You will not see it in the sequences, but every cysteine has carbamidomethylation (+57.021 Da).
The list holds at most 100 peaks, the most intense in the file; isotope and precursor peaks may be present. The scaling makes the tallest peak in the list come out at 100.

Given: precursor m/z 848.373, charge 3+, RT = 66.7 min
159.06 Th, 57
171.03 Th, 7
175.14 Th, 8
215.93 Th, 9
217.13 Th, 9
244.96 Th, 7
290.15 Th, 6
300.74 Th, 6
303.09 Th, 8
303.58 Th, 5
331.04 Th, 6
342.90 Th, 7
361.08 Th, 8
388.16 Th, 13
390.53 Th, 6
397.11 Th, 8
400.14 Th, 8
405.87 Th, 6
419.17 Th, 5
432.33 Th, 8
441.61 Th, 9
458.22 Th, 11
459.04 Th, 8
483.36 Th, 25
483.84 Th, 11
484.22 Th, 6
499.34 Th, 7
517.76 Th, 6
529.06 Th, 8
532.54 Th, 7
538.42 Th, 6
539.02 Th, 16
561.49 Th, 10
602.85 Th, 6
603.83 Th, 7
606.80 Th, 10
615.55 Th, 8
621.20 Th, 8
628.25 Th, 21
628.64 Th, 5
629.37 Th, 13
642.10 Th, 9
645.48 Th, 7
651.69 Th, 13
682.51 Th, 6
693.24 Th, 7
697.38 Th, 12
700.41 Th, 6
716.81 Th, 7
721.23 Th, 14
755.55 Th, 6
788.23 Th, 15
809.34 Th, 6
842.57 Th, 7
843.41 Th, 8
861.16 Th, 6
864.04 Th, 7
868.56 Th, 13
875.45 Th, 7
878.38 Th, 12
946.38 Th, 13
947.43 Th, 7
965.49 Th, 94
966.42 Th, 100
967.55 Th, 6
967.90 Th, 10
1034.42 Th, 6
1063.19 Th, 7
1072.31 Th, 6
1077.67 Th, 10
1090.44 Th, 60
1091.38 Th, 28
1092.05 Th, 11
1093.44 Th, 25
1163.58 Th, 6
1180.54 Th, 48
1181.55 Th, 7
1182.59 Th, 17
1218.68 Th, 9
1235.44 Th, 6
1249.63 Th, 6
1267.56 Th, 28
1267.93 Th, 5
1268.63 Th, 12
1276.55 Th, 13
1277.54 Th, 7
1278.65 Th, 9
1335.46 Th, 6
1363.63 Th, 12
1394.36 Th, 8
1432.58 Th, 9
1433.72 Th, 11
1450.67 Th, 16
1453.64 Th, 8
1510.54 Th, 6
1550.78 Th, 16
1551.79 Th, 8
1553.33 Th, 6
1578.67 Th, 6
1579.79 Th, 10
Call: ERGDAVCTGSGWSSQPFCEEKR - secure, 98%
Modified residues: only the fixed ones | Calculated mass: 2542.0965 Da | From protein: Complement factor H (Cfh, P06909)
Peak identities:
- 175.14: y1
- 303.09: y2
- 432.33: y3
- 721.23: y5
- 361.08: y5++
- 965.49: y7
- 483.36: y7++
- 1093.44: y8
- 1180.54: y9
- 1267.56: y10
- 1453.64: y11
- 1510.54: y12
- 878.38: y15++
- 458.22: b4
- 628.25: b6
- 788.23: b7
- 946.38: b9
- 1090.44: b11
- 1276.55: b12
- 1363.63: b13
- 682.51: b13++
- 1450.67: b14
- 1578.67: b15
- 1163.58: y9-NH3
- 1249.63: y10-H2O
- 1034.42: y18-H2O++
- 1092.05: y19-H2O++
- 1432.58: b14-H2O
- 716.81: b14-H2O++
- 159.06: Imm-W
- 1091.38: b11 isotope
- 1181.55: y9 isotope
- 1277.54: b12 isotope

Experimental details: Origin (species): Mus musculus. Proteins were subjected to digestion with trypsin. The fragment scans are low resolution (about ±0.5 m/z).